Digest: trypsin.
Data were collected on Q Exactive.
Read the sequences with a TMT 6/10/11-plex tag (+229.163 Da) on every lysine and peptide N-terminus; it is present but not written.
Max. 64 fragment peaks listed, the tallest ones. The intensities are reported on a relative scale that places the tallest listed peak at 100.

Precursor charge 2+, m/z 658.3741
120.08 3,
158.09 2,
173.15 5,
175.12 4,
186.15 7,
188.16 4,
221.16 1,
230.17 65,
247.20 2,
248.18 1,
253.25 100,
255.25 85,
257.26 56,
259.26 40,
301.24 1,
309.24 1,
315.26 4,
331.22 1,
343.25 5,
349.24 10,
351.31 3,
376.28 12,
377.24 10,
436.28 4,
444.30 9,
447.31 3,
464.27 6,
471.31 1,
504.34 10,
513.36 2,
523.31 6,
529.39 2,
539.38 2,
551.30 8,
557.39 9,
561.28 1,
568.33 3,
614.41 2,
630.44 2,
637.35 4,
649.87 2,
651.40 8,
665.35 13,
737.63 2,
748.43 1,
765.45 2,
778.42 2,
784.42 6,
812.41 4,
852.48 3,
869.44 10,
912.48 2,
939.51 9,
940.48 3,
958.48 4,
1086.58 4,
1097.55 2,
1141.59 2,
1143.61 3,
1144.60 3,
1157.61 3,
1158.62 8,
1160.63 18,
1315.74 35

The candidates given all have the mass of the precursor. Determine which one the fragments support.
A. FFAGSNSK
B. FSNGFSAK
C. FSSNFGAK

C

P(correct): 99%
Annotated peaks:
mz,ion
376.28,y1 +K
447.31,y2 +A
504.34,y3 +G
651.40,y4 +F
765.45,y5 +N
852.48,y6 +S
939.51,y7 +S
377.24,b1 +F
464.27,b2 +S
551.30,b3 +S
665.35,b4 +N
812.41,b5 +F
869.44,b6 +G
940.48,b7 +A
349.24,a1
436.28,a2
523.31,a3
637.35,a4
784.42,a5
912.48,a7
649.87,p-NH3^2
1315.74,p
120.08,imm. F
230.17,cleaved tag